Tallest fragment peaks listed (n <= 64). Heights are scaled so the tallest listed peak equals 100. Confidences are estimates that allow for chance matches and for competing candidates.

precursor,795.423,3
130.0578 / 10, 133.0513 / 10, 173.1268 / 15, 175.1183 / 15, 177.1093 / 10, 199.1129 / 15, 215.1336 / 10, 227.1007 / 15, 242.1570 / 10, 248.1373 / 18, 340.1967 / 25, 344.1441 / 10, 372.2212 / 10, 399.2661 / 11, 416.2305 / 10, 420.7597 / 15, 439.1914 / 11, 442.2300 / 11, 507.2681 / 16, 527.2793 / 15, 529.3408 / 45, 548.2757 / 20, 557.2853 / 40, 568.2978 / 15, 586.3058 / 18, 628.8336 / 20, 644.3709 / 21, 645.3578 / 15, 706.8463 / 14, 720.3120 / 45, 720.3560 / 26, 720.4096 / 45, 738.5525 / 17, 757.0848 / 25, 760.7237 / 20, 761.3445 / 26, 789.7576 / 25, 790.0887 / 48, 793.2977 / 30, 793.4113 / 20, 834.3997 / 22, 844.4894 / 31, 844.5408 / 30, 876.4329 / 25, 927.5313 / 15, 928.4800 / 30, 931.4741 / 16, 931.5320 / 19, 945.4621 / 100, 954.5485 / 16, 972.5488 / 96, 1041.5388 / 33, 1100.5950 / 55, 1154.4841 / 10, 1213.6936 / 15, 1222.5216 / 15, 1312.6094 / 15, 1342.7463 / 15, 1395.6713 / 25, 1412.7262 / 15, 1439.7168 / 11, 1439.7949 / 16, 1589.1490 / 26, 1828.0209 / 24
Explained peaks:
* 175.1183 = y1 +R
* 529.3408 = y4 +LIQ
* 644.3709 = y5 +D
* 844.4894 = y7 +SI
* 972.5488 = y8 +Q
* 1100.5950 = y9 +Q
* 1213.6936 = y10 +I
* 1342.7463 = y11 +E
* 1439.7949 = y12 +P
* 720.4096 = y12++
* 1828.0209 = y15 +YPK
* 757.0848 = y19+++
* 442.2300 = b4
* 557.2853 = b5 +D
* 720.3120 = b6 +Y
* 945.4621 = b8 +PK
* 586.3058 = b10++ +PE
* 1412.7262 = b12 +IQ
* 706.8463 = b12++
* 928.4800 = b16++
* 1041.5388 = b18++ +LI
* 954.5485 = y8-H2O
* 1395.6713 = b12-NH3
* 789.7576 = p-NH3+++
* 227.1007 = int PE
* 790.0887 = p-NH3+++ M+1
Likeliest peptide: DAVRDYPKPEIQQSIDLIQR
Conf.: 99%
Modified residues: none | Calculated mass: 2383.2496 Da | Intensity explained: 57% | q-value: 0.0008 | Observed mass: 2383.247 Da | Residues the ladder does not order: A2-R4, P7-K8, S14-I15

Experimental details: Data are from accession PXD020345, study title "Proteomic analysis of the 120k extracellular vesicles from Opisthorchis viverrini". The sample is from Opisthorchis viverrini. Experimental condition: material: 120k extracellular vesicles from adult worm excretory/secretory products; medium: RPMI 1640 with 1% glucose; extract: intravesicular cargo proteins (sonication release); fraction: gel slice 5. The proteins had been digested by trypsin. The measurements were made on TripleTOF 6600.